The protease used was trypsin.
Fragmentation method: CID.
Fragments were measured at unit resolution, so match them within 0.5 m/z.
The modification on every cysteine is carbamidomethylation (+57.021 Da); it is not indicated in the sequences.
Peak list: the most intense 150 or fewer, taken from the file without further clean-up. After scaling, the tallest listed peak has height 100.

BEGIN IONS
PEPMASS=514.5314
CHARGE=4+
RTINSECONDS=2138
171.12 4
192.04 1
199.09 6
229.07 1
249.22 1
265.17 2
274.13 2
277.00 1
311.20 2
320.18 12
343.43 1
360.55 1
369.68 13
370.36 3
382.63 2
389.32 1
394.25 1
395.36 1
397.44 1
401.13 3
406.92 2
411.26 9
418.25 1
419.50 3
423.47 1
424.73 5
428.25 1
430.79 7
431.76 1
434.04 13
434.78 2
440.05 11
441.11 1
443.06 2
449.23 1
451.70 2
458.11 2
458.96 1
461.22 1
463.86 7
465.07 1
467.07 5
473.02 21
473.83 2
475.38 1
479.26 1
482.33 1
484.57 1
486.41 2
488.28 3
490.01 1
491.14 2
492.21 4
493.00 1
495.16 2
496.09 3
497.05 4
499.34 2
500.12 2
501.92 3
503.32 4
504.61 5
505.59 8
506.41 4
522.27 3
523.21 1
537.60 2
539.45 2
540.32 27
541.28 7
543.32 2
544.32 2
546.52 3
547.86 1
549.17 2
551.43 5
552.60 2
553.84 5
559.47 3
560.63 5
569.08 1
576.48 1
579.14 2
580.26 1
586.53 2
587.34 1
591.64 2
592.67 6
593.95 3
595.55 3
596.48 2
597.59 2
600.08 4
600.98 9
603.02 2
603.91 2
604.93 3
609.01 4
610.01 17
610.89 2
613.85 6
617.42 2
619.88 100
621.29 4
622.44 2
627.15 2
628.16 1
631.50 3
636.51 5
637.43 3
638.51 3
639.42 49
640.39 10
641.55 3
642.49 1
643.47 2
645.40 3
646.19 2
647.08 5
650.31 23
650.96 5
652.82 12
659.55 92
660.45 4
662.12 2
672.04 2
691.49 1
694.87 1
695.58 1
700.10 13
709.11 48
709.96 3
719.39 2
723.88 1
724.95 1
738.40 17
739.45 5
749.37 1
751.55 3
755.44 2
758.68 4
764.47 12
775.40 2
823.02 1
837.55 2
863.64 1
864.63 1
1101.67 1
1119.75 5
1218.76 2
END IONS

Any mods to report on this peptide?
Negative.

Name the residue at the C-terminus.
K = lysine.

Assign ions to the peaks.
411.26: y3 +TYK, 540.32: y4 +E, 639.42: y5 +V, 320.18: y5^2, 738.40: y6 +V, 369.68: y6^2, 619.88: y16^3, 652.82: y17^3 +V, 199.09: b2 +VV, 559.47: b10^2, 610.01: b11^2 +T, 659.55: b12^2 +V, 440.05: b12^3, 709.11: b13^2 +V, 473.02: b13^3, 522.27: y4-18, 600.98: b11-18^2, 650.31: b12-18^2, 700.10: b13-18^2, 523.21: y4-18 13C, 541.28: y4 13C, 640.39: y5 13C, 739.45: y6 13C

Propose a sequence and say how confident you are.
VVSDKMDKTITVVVETYK (very high)

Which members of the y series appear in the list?
y3, y4, y5, y6, y16 and y17.

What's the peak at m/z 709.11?
Peak m/z 709.11 -> b13^2: the first 13 residues (VVSDKMDKTITVV), charge 2+.